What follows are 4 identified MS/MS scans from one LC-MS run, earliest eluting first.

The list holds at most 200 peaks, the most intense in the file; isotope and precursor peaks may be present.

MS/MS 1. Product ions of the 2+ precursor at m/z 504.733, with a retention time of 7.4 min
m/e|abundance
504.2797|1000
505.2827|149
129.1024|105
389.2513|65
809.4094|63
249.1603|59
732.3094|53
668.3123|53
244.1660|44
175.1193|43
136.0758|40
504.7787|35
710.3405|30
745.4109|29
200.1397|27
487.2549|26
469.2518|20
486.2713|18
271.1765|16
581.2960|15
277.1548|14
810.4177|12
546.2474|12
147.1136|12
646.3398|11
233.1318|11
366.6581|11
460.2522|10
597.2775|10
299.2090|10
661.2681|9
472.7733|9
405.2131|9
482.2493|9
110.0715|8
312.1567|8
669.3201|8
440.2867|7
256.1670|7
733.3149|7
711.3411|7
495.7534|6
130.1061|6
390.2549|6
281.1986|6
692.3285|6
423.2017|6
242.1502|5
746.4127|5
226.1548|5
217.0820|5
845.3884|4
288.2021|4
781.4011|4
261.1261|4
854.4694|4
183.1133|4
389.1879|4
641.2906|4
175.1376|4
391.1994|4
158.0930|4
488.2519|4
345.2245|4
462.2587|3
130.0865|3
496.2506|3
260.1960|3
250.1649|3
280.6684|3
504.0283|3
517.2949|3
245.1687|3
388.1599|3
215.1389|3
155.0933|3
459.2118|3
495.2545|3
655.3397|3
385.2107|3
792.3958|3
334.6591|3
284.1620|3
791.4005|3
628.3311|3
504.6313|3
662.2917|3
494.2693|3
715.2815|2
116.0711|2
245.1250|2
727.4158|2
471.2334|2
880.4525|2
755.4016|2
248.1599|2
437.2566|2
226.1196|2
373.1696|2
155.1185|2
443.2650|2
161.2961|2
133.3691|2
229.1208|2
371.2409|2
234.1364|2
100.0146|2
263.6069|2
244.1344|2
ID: YIADSHM[Oxidation]R - 99%
Cleavages seen: 6 of 7
Protein: Anaerobic Ribonucleoside-triphosphate reductase (nrdD, Q6M0P2)
Taxon: Methanococcus maripaludis
Fragment assignments:
y1	175.1193
y3	459.2118
y4	546.2474
y5	661.2681
y6	732.3094
y6++	366.6581
y7	845.3884
y7++	423.2017
b2	277.1548
y1-NH3	158.0930
y4-CH4SO	482.2493
y5-CH4SO	597.2775
y6-CH4SO	668.3123
y6-NH3	715.2815
y6-CH4SO++	334.6591
y7-CH4SO++	391.1994
a2	249.1603
immonium H	110.0715
immonium Y	136.0758
a2 13C	250.1649
y6-CH4SO 13C	669.3201
y6 13C	733.3149

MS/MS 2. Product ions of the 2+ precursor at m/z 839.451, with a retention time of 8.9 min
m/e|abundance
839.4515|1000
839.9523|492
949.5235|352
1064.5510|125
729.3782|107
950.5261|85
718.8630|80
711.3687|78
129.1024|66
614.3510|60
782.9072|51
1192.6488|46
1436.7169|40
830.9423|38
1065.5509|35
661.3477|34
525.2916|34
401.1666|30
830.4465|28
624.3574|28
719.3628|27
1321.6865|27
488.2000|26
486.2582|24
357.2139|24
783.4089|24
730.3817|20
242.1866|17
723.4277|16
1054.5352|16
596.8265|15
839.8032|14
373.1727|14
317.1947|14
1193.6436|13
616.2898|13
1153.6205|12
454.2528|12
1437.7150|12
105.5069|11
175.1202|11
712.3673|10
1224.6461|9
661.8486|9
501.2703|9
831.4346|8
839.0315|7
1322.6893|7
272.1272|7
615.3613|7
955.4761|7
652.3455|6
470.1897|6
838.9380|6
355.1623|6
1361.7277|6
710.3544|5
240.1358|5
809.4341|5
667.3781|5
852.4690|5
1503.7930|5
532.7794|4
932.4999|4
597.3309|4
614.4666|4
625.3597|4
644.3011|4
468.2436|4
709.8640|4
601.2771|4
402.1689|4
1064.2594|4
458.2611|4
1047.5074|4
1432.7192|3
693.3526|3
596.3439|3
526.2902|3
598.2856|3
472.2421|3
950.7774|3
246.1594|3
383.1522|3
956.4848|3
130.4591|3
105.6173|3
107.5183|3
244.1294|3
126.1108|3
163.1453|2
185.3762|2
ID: IKDEKDPEVVAHAAR - 99%
Cleavages seen: 14 of 14
Protein: 2-amino-3,7-dideoxy-D-threo-hept-6-ulosonate synthase (aroA', Q6LZE3)
Taxon: Methanococcus maripaludis
Fragment assignments:
y1	175.1202
y2	246.1594
y3	317.1947
y4	454.2528
y5	525.2916
y6	624.3574
y7	723.4277
y8	852.4690
y9	949.5235
y10	1064.5510
y10++	532.7794
y11	1192.6488
y11++	596.8265
y12	1321.6865
y12++	661.3477
y13	1436.7169
y13++	718.8630
y14++	782.9072
b2	242.1866
b3	357.2139
b4	486.2582
b5	614.3510
b6	729.3782
b8	955.4761
b9	1054.5352
b10	1153.6205
b11	1224.6461
b14	1503.7930
y9-NH3	932.4999
y12-H2O++	652.3455
y13-H2O++	709.8640
y13-NH3++	710.3544
b4-H2O	468.2436
b5-H2O	596.3439
b6-H2O	711.3687
a4	458.2611
precursor-H2O++	830.4465
precursor-NH3++	830.9423
precursor++	839.4515
KD internal	244.1294
KDE-H2O internal	355.1623
KDE internal	373.1727
DEKD internal	488.2000
KDEK internal	501.2703
y5 13C	526.2902
y11++ 13C	597.3309
y6 13C	625.3597
y12++ 13C	661.8486
b6-H2O 13C	712.3673
y13++ 13C	719.3628
b6 13C	730.3817
y14++ 13C	783.4089
precursor++ 13C	839.9523
y9 13C	950.5261
b8 13C	956.4848
y10 13C	1065.5509
y11 13C	1193.6436
y12 13C	1322.6893
y13 13C	1437.7150

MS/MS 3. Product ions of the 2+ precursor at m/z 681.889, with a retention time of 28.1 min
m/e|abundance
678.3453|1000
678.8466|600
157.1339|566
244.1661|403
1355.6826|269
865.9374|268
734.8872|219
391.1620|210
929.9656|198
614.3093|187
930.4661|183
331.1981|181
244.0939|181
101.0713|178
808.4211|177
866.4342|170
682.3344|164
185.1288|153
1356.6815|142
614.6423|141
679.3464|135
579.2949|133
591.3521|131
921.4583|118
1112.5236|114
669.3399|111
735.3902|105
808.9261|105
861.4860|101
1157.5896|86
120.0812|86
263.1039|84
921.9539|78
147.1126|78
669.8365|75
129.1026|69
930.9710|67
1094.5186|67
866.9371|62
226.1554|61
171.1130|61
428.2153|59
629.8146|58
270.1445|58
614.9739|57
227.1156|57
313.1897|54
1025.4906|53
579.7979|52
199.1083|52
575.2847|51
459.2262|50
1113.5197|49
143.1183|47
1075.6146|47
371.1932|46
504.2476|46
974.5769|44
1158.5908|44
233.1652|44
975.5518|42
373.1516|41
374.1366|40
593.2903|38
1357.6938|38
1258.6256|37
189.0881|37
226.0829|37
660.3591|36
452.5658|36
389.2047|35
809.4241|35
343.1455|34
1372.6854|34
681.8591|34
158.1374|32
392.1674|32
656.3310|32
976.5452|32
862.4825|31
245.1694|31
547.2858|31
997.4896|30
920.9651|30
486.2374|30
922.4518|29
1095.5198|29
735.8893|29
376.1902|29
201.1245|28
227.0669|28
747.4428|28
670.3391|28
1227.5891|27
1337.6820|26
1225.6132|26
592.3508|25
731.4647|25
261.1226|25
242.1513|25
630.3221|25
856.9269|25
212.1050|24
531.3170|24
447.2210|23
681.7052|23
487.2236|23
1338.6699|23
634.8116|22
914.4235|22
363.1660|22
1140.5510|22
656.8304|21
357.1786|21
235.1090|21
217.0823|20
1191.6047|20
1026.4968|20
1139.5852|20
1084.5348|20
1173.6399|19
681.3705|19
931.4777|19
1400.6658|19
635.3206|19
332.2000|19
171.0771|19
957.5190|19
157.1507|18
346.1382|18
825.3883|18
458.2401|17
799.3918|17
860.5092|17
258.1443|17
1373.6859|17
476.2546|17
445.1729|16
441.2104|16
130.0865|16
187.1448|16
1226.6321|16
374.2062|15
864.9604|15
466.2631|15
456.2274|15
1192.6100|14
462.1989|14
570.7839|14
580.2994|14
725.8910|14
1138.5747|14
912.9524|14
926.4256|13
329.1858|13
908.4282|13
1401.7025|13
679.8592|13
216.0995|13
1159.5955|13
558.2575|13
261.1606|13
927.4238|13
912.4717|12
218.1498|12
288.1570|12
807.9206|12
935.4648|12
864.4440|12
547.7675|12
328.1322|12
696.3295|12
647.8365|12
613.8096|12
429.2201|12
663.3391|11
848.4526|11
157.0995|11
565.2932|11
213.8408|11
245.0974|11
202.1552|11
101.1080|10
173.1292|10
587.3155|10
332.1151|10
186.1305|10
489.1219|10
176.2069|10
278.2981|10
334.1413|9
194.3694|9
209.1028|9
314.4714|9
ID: STVTINGVPYLAK - 90%
Cleavages seen: 8 of 12
Protein: histidine kinase (MMP1120, Q6LY71)
Taxon: Methanococcus maripaludis
Fragment assignments:
y1	147.1126
y2	218.1498
y5	591.3521
y7	747.4428
y8	861.4860
y9	974.5769
y10	1075.6146
b2	189.0881
b3	288.1570
b4	389.2047
y1-H2O	129.1026
y1-NH3	130.0865
y2-NH3	201.1245
b2-H2O	171.0771
b3-H2O	270.1445
b4-H2O	371.1932
b7-NH3	656.3310
immonium K	101.1080
y5 13C	592.3508
y8 13C	862.4825
Apparently also in the isolation window: AIQDFIPTPERDETVSPK, charge 3, m/z 681.69; its peaks: b2 185.1288, y2 244.1661, b3 313.1897, y3 331.1981, b4 428.2153, y5 531.3170, b5 575.2847, y6 660.3591, y10 1157.5896, y11 1258.6256, y12 1355.6826

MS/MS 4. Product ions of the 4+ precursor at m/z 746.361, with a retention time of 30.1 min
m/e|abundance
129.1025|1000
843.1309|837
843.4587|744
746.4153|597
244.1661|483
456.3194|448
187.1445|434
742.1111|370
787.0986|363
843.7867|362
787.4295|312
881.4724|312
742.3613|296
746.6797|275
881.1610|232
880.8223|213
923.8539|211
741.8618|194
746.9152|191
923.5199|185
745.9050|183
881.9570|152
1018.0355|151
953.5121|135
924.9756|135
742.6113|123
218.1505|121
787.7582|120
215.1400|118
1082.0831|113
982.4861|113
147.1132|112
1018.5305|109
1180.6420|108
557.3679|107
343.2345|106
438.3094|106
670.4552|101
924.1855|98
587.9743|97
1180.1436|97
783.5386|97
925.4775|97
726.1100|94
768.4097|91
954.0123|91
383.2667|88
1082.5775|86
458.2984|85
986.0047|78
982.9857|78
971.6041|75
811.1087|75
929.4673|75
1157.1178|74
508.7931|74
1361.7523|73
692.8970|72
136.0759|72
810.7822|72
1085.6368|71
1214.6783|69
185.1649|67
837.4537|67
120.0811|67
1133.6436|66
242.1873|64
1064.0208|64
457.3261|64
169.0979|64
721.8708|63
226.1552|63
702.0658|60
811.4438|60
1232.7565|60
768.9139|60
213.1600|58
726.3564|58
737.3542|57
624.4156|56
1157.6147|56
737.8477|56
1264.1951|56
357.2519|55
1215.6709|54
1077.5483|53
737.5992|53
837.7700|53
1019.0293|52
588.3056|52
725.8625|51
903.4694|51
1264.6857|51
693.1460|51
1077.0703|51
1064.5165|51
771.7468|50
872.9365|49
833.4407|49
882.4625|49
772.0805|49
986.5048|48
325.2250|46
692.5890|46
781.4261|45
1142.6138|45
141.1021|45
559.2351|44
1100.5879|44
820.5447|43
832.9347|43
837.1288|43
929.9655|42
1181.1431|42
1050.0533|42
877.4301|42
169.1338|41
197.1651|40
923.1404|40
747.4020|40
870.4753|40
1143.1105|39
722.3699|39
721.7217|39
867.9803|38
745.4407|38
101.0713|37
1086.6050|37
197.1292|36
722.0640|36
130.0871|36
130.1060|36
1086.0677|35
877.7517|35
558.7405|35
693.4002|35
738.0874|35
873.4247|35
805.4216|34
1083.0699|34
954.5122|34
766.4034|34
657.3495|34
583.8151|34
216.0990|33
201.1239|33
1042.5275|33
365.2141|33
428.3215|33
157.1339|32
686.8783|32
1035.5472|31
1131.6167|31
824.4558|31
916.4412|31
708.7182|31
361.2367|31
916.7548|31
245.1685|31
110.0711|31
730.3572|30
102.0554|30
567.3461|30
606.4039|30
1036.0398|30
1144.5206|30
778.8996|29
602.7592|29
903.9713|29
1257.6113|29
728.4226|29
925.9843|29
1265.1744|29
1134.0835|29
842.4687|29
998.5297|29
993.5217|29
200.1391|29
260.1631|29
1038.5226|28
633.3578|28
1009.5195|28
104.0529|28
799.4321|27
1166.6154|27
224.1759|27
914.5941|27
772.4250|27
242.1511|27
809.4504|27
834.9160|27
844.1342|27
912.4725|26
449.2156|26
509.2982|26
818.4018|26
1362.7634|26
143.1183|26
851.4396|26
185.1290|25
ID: QSHLM[Oxidation]DKYDSPEYLNEIRSEIAEAK - 90%
Cleavages seen: 12 of 24
Protein: acetate--CoA ligase (ADP-forming) (acd, Q6M0L7)
Taxon: Methanococcus maripaludis
Fragment assignments:
y1	147.1132
y2	218.1505
y9++	508.7931
y12++	686.8783
y13++	768.4097
y14++	832.9347
y15+++	587.9743
y16++	924.9756
y17++	982.4861
y18++	1064.0208
y22+++	877.4301
y23++++	692.5890
b2	216.0990
y1-H2O	129.1025
y1-NH3	130.0871
y2-H2O	200.1391
y2-NH3	201.1239
y7-NH3	730.3572
y15-NH3++	872.9365
b4-NH3	449.2156
b9-H2O++	558.7405
b9-NH3++	559.2351
b10-NH3++	602.7592
a1	101.0713
precursor-H2O++++	741.8618
precursor-NH3++++	742.1111
immonium E	102.0554
immonium M	104.0529
immonium H	110.0711
immonium Y	136.0759
y1-H2O 13C	130.1060
y9++ 13C	509.2982
y15+++ 13C	588.3056
precursor-NH3++++ 13C	742.3613
precursor-NH3++++ 13C2	742.6113
y13++ 13C	768.9139
y14++ 13C	833.4407
y16++ 13C	925.4775
y16++ 13C2	925.9843
y17++ 13C	982.9857
y18++ 13C	1064.5165
Apparently also in the isolation window: TIKLPAPVKEGNSSAKFENGMLIVTLPK, charge 4, m/z 746.43; its peaks: b2 215.1400, y2 244.1661, b3 343.2345, y3 357.2519, b4 456.3194, y4 458.2984, y5 557.3679, y6 670.4552, y7 783.5386, y9 971.6041, y10 1085.6368, y11 1214.6783, y12 1361.7523

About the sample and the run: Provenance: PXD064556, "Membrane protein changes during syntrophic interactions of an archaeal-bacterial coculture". Species in the dataset: Nitratidesulfovibrio vulgaris str. Hildenborough and Methanococcus maripaludis S2. Sample conditions: treatment: monoculture; material: whole cells; medium: CCMA medium, anaerobic, 37 °C; time: stationary phase. Enzymatic digestion was performed using trypsin. The instrument was Orbitrap Exploris 480, and the fragmentation method was HCD.